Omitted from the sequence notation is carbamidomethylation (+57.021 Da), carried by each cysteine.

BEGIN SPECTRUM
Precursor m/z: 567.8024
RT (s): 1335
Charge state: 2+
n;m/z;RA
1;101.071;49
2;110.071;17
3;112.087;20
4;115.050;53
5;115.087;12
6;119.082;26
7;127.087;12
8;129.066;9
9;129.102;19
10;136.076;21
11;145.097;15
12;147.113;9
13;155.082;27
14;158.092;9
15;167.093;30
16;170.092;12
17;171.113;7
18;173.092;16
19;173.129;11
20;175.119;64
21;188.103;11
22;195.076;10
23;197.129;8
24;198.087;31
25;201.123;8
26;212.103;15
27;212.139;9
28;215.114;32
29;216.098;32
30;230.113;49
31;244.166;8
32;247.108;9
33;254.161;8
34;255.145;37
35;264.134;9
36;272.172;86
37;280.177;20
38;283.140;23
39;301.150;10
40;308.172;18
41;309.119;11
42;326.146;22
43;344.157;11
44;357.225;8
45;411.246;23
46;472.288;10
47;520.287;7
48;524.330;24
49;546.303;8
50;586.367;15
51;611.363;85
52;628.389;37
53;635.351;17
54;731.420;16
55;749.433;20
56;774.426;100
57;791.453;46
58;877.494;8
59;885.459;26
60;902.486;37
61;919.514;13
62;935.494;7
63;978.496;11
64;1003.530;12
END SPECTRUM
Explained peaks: [(774.426, "y6-NH3"), (272.172, "y2"), (611.363, "y5-NH3"), (175.119, "y1"), (115.050, "b1"), (101.071, "Imm-Q"), (230.113, "internal TQ"), (791.453, "y6"), (255.145, "y2-NH3"), (628.389, "y5"), (902.486, "y7-NH3"), (216.098, "b2"), (198.087, "b2-H2O"), (524.330, "y4-NH3"), (411.246, "y3-NH3"), (326.146, "b3-H2O"), (136.076, "Imm-Y"), (112.087, "Imm-R-NH3"), (212.103, "internal TQ-H2O"), (919.514, "y7"), (1003.530, "y8-NH3"), (188.103, "a2"), (344.157, "b3"), (173.129, "internal SL-CO"), (158.092, "y1-NH3"), (357.225, "internal SLR"), (201.123, "internal SL"), (254.161, "y2-H2O"), (520.287, "internal YSLR")]
Peptide call: (carb)-ATQYSLRPR
How sure: 99%
PTMs: carbamylation on the N-terminus
Formula: C48H79N17O15
Calculated monoisotopic mass: 1133.5942 Da
Precursor error: -3.4 ppm
Explained intensity: 64%
Observed mass: 1133.590 Da
Residues whose order the peaks leave open: S5-R7

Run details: Organism(s): Homo sapiens. Recorded for this sample: clinical group: histologically normal; time: adult; material: monocytes; extract: basic reversed-phase peptide fractionation; method: basic reversed-phase fractionation, LTQ Orbitrap Velos; fraction: 16. The fragmentation method was HCD.